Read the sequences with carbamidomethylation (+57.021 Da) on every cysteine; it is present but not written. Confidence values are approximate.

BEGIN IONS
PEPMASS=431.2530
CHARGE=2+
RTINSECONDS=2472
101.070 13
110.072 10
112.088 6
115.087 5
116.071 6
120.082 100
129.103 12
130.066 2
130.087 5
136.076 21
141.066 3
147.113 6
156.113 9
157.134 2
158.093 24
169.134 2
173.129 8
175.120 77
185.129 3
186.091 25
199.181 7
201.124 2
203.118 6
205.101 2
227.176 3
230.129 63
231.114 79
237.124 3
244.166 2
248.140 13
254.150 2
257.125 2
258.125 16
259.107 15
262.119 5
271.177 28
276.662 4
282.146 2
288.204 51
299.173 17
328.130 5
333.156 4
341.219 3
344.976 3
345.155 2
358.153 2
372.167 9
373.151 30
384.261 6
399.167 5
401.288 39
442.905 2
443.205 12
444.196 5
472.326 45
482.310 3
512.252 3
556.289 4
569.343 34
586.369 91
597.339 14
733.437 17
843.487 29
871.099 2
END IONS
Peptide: QFNALLR [firm]
Modifications: none; Error: +5.3 ppm; Bonds covered: 6 of 6; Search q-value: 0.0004; Observed mass: 860.491 Da; Order taken from the database: none
Peak annotations: 175.120 = y1, 288.204 = y2, 401.288 = y3, 472.326 = y4, 586.369 = y5, 733.437 = y6, 158.093 = y1-NH3, 271.177 = y2-NH3, 384.261 = y3-NH3, 569.343 = y5-NH3, 258.125 = b2-H2O, 259.107 = b2-NH3, 372.167 = b3-H2O, 373.151 = b3-NH3, 443.205 = b4-H2O, 556.289 = b5-H2O, 101.070 = a1, 248.140 = a2, 157.134 = int(AL-CO), 185.129 = int(AL), 199.181 = int(LL-CO), 227.176 = int(LL), 262.119 = int(FN), 299.173 = int(NAL), 333.156 = int(FNA), 112.088 = imm R-NH3, 120.082 = imm F

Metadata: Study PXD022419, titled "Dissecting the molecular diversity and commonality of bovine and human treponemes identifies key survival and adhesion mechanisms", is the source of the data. Sample details: material: cell pellet. Cleaved with trypsin. Instrument | Q Exactive.